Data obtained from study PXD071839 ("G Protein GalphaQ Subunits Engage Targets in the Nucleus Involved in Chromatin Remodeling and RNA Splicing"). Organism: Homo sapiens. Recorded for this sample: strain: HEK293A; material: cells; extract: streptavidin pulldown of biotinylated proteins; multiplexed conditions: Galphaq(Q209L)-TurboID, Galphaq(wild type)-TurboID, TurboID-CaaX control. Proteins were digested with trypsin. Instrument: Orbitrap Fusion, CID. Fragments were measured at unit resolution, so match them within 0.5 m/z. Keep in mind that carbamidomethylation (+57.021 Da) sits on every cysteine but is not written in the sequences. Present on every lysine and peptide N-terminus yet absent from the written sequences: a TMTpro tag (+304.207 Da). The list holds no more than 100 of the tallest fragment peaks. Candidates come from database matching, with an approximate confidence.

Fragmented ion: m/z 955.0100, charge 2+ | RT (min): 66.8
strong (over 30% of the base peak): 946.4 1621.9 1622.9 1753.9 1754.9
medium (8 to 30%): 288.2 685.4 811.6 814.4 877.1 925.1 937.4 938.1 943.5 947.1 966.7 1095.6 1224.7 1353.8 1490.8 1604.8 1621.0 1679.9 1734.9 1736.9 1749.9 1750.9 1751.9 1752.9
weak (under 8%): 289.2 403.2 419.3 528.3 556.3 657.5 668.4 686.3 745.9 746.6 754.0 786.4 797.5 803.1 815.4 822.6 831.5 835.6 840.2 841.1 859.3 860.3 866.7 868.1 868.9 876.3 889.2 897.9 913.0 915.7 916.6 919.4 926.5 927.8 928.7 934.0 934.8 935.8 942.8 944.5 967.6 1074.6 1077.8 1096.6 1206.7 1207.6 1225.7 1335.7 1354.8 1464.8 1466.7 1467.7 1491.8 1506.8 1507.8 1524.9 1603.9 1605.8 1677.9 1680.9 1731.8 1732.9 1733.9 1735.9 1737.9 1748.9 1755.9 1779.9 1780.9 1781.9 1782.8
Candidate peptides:
1. NHEEEMKDLR (0.99)
Modifications: only the fixed ones
Elemental formula: C68[13C]14H135N19[15N]4O26S
Calculated mass: 1908.0020 Da
Precursor error: +1.8 ppm
Intensity explained: 54%
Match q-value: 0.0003
Protein: Keratin, type I cytoskeletal 10 (KRT10, P13645)
Taxon: Homo sapiens
Neutral mass: 1908.005 Da
Residues the ladder does not order: none
Annotated peaks: 288.2 (y2) | 403.2 (y3) | 419.3 (b1) | 528.3 (a2) | 556.3 (b2) | 668.4 (b3-NH3) | 685.4 (b3) | 686.3 (b3 M+1) | 745.9 (y9 2+) | 811.6 (b8 2+) | 814.4 (b4) | 815.4 (b4 M+1) | 835.6 (y4) | 926.5 (b5-NH3) | 943.5 (b5) | 944.5 (b5 M+1) | 946.4 (parent-H2O 2+) | 966.7 (y5) | 967.6 (y5 M+1) | 1074.6 (b6) | 1095.6 (y6) | 1096.6 (y6 M+1) | 1206.7 (y7-H2O) | 1224.7 (y7) | 1225.7 (y7 M+1) | 1335.7 (y8-H2O) | 1353.8 (y8) | 1354.8 (y8 M+1) | 1490.8 (y9) | 1491.8 (y9 M+1) | 1506.8 (b7) | 1507.8 (b7 M+1) | 1603.9 (b8-H2O) | 1604.8 (b8-NH3) | 1605.8 (b8-NH3 M+1) | 1621.9 (b8) | 1622.9 (b8 M+1) | 1734.9 (b9) | 1735.9 (b9 M+1)